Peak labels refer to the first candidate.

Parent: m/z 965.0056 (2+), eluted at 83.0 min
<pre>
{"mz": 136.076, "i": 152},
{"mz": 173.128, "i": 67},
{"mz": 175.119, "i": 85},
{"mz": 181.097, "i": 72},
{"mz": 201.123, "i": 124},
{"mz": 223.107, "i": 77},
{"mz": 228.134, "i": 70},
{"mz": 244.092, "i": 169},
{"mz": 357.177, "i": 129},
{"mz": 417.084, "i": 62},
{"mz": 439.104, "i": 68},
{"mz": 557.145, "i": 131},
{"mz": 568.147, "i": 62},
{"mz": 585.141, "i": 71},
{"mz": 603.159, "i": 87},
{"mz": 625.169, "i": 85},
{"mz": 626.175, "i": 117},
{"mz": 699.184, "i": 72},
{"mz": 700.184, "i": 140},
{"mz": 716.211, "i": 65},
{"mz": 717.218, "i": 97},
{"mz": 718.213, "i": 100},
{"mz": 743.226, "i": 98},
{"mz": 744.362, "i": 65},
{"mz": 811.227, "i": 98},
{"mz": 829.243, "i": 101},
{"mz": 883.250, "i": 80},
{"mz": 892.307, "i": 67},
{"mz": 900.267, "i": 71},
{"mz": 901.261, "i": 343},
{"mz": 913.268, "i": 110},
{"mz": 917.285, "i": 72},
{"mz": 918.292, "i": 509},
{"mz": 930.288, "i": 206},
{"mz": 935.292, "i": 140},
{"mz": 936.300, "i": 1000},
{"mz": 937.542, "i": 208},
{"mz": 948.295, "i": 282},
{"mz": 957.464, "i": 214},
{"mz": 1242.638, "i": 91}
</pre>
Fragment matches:
  957.464 b10-NH3
Possible identities:
  VLSMTGVGQTLVWC[Carbamidomethyl]LHK (0.60)
Measured neutral mass: 1927.997 Da

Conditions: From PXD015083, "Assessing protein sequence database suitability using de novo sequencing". Conditions of this sample: organism: Leucoraja erinacea (little skate); material: ampullae of Lorenzini hydrogel; extract: tryptic digest, MCX solid phase extraction. Proteolysis was carried out with trypsin. The data were collected using HCD fragmentation.